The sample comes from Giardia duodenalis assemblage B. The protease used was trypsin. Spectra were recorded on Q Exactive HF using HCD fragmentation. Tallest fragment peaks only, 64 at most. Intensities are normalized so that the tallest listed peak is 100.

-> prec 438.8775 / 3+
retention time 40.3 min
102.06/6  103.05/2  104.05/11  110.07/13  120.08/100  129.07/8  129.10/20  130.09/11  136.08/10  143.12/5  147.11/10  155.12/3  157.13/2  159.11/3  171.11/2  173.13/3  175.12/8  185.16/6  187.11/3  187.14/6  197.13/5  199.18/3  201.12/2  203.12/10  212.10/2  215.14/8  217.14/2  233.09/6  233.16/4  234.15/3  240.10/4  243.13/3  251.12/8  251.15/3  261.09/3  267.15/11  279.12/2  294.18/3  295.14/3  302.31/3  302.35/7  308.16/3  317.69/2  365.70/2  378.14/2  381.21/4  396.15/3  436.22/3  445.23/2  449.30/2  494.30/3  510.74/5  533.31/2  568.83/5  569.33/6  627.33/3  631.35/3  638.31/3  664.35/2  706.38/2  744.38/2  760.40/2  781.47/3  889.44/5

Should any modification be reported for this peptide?
No modification to report.

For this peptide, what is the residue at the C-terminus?
Lysine (K)

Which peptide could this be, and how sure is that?
FFMEEHLFSK
Confidence: 0.99

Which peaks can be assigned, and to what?
- imm F, 120.08
- y1-H2O, 129.10
- imm H, 110.07
- imm M, 104.05
- a2, 267.15
- y1-NH3, 130.09
- y1, 147.11
- int. FM-CO, 251.12
- int. ME-CO, 233.09
- imm E, 102.06
- y8²⁺, 510.74
- y7, 889.44
- y3, 381.21
- y5, 631.35
- y7-H2O²⁺, 436.22
- int. ME, 261.09
- y2, 234.15
- int. HL, 251.15
- y4, 494.30
- int. EEH, 396.15
- b2, 295.14
- int. FM, 279.12
- int. EEH-H2O, 378.14
- y6, 760.40
- y7²⁺, 445.23

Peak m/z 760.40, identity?
Ion y6 is the peak at m/z 760.40: the last 6 residues (EHLFSK), charge 1+.

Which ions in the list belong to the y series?
y1, y2, y3, y4, y5, y6, y7 and y8.